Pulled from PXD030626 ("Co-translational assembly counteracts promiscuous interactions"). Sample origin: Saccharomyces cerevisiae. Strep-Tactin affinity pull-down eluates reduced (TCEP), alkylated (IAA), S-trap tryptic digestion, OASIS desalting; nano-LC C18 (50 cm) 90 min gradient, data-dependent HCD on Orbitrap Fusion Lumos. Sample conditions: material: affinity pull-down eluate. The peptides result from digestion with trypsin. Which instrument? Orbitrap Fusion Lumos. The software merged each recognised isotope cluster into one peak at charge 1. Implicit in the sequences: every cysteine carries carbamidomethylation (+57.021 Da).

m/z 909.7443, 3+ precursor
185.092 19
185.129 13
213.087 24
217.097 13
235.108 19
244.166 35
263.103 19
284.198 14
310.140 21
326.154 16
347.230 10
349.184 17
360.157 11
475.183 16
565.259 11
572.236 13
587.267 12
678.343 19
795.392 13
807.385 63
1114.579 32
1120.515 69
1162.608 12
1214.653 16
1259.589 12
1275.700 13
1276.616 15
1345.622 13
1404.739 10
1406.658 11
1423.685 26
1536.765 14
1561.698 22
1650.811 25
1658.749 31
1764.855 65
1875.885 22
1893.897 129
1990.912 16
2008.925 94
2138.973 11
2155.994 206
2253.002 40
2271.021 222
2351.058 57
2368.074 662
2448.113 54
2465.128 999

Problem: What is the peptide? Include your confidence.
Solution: FDPPDFDENNLFRPTDEISESSR [99%]

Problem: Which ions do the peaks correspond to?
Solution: 185.092 [internal-DP-CO], 213.087 [internal-DP], 235.108 [a2], 263.103 [b2], 310.140 [internal-DPP], 349.184 [y3], 360.157 [b3], 475.183 [internal-PDFD], 565.259 [y5], 572.236 [b5], 678.343 [y6], 807.385 [y7], 1120.515 [y10], 1259.589 [y11-NH3], 1276.616 [y11], 1406.658 [y12-NH3], 1423.685 [y12], 1536.765 [y13], 1650.811 [y14], 1764.855 [y15], 1875.885 [y16-H2O], 1893.897 [y16], 1990.912 [y17-H2O], 2008.925 [y17], 2138.973 [y18-NH3], 2155.994 [y18], 2253.002 [y19-H2O], 2271.021 [y19], 2351.058 [y20-NH3], 2368.074 [y20], 2448.113 [y21-NH3], 2465.128 [y21]